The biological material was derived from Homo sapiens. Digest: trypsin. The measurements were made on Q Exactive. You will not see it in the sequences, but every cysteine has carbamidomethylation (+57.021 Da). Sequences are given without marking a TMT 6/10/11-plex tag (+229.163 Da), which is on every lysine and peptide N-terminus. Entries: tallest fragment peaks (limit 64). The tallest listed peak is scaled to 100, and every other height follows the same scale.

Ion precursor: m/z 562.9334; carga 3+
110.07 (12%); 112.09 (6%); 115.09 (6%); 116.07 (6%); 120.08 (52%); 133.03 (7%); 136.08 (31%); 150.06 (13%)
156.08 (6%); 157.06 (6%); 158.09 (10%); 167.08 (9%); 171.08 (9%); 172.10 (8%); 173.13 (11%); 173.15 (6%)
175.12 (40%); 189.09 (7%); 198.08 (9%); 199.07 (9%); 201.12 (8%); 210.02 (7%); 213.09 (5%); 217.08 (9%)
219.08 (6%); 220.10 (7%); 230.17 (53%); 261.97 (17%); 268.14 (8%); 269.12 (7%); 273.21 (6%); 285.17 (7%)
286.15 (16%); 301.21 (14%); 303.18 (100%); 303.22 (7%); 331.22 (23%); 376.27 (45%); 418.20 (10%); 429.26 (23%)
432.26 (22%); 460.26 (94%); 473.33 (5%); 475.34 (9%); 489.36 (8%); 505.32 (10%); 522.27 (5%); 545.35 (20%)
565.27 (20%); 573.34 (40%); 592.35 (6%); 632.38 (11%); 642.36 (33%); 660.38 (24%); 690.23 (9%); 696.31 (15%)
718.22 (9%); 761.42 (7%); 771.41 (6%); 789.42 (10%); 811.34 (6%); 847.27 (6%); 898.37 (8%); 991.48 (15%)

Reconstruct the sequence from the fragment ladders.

Since the precursor at m/z 562.9334 has charge 3+, its neutral mass is 1685.778 Da.

y series read C-terminus first; origin at water plus a proton (19.018):
y1 175.12: +156.10 = R
y2 303.18: +128.06 = Q
y3 418.20: +115.02 = D
y4 565.27: +147.07 = F
y5 696.31: +131.04 = M
y6 811.34: +115.03 = D
y7 898.37: +87.03 = S
Spacing between the final y ion and MH+: 788.42 = an open gap

b ladder as read from the N-terminus, with a proton (1.007) as the base:
b1 331.22: +330.21 = T with the terminal +229.16
b2 460.26: +129.04 = E
b3 573.34: +113.08 = L/I
b4 660.38: +87.04 = S
b5 789.42: +129.04 = tentatively E
b7 991.48: +202.06 = possibly A + M, or D + S

So far the sequence reads TELS<gap 129.04>SDMFDQR, with masses in place of the unread parts. Leu and Ile weigh the same, so both are written L.

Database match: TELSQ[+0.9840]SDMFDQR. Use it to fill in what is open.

129.04 = Q[+0.9840] (calculated 129.043)
Calculated mass 1685.777 Da; observed 1685.778 Da.

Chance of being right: 99%
Peak identities:
immonium R-NH3 112.09
immonium F 120.08
y1-NH3 158.09
int LS-CO 173.13
y1 175.12
int SQ[+0.9840]-CO 189.09
int SQ[+0.9840]-H2O 199.07
int LS 201.12
int SQ[+0.9840] 217.08
cleaved tag 230.17
y2-H2O 285.17
y2-NH3 286.15
y2 303.18
a1 303.22
b1 331.22
y3 418.20
a2 432.26
b2 460.26
a3 545.35
y4 565.27
b3 573.34
a4 632.38
b4-H2O 642.36
b4 660.38
y5 696.31
a5 761.42
b5-H2O 771.41
b5 789.42
y6 811.34
y7 898.37
b7 991.48